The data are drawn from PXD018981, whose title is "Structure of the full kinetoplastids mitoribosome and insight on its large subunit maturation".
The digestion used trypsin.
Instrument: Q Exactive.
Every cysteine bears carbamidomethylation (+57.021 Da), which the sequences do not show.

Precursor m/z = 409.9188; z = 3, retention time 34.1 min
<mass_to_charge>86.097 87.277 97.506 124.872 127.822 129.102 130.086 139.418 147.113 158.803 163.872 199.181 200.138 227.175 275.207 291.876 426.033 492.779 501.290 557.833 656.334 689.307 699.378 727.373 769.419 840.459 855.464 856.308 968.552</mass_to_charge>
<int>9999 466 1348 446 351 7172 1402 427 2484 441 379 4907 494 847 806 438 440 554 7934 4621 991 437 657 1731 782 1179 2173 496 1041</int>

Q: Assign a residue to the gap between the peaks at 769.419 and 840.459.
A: Delta = 71.040; match: alanine (A) (residue mass 71.037).

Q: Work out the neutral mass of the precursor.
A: That works out to 1226.735 Da: (m/z − 1.00728) × 3.

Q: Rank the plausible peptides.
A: ILQREEAKLK
Assignment confidence: 98%
Not ruled out: -

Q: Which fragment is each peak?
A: Imm-L/I at 86.097 | y1-H2O at 129.102 | y1-NH3 at 130.086 | y1 at 147.113 | a2 at 199.181 | int AK at 200.138 | b2 at 227.175 | y8-NH3 2+ at 492.779 | y8 2+ at 501.290 | y9 2+ at 557.833 | b6 at 769.419 | b7 at 840.459 | b8 at 968.552

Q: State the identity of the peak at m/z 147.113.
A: That's y1 at m/z 147.113, in other words the last residue (K), charge 1+.

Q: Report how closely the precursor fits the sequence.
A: A theoretical m/z of 409.9188 puts the error at -0.1 ppm.